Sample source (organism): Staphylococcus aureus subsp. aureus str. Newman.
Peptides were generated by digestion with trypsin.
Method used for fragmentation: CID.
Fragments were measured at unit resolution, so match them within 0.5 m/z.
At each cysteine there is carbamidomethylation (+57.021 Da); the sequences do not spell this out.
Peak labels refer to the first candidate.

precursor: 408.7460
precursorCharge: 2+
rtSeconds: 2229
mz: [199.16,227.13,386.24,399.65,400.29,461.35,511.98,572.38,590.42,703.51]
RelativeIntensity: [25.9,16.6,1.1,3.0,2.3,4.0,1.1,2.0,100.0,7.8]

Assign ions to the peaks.
461.35 → y4
590.42 → y5
703.51 → y6
227.13 → b2
572.38 → y5-H2O
199.16 → a2
399.65 → prec-H2O++

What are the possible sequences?
  LIENSIK (confidence 0.98)